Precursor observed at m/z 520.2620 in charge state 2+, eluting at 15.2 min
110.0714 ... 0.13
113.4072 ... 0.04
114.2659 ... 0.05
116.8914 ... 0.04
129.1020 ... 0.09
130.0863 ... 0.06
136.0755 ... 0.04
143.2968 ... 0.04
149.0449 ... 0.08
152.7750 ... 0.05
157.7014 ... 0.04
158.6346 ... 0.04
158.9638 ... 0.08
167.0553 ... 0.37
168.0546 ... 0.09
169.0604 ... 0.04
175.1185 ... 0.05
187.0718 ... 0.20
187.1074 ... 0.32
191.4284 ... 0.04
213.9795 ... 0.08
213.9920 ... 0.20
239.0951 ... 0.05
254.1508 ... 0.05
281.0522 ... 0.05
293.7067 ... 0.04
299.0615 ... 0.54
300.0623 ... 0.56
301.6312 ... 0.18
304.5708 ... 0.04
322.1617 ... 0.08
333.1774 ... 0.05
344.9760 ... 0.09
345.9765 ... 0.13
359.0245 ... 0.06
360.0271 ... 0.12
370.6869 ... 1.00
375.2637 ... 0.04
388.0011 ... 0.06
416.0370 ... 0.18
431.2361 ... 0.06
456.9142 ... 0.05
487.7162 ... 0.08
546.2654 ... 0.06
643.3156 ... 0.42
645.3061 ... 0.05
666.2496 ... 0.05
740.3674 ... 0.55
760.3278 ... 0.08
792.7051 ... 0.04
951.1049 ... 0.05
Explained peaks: 175.1185 y_1 | 431.2361 y_3 | 546.2654 y_4 | 643.3156 y_5 | 322.1617 y_5(2+) | 740.3674 y_6 | 370.6869 y_6(2+) | 187.0718 b_2 | 169.0604 b_2-H2O
Call: EGIPPDQQR
Probability correct: 0.95
Error: +0.0 ppm | Intensity explained: 35% | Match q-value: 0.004 | Precursor neutral mass: 1038.509 Da

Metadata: Source species: Xenopus laevis. Recorded for this sample: material: calvaria bone (frontoparietal); time: stage NF60 (metamorphic tadpole). Proteins were proteolysed with trypsin. Spectra were acquired by HCD fragmentation; the instrument was Q Exactive HF-X.